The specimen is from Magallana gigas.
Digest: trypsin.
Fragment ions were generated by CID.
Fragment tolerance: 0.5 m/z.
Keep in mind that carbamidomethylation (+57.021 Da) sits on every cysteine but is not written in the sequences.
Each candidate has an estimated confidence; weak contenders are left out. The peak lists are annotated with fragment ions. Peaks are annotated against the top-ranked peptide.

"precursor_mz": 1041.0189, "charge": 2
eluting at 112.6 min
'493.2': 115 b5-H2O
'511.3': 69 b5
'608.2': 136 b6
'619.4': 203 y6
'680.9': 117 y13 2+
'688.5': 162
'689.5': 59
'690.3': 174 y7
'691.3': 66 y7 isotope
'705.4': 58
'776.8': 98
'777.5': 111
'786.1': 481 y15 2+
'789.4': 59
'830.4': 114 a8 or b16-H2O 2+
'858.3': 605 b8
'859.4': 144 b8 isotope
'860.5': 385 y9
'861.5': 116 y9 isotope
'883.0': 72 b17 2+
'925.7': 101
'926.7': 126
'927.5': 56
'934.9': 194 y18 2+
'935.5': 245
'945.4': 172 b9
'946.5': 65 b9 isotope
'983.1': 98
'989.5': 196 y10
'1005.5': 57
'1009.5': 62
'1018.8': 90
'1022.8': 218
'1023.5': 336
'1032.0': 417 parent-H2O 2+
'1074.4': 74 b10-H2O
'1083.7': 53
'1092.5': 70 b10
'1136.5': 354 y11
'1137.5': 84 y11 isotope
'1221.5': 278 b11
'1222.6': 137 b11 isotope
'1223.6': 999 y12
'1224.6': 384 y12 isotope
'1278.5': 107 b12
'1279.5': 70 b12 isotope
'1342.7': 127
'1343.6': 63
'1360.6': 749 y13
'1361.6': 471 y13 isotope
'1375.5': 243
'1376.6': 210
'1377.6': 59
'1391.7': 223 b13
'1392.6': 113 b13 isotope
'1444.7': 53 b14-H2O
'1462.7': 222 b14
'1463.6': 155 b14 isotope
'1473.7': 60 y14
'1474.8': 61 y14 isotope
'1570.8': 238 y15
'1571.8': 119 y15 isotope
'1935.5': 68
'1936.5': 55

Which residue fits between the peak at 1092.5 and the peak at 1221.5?
A residue mass of 129.0, that of glutamate (E), matches the observed gap of 129.0.

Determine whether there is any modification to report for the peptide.
Yes, the following: cyclisation to pyroglutamate on the N-terminus.

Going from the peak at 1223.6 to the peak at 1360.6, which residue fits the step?
Taking the difference yields 137.0, in agreement with histidine (H), residue mass 137.1.

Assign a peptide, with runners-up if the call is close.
{"(-17.03)-QTPSNPIHSFEGLASQSGIK": 0.99}

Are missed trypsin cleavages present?
No missed cleavages.

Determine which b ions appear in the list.
b5, b6, b8, b9, b10, b11, b12, b13, b14 and b17.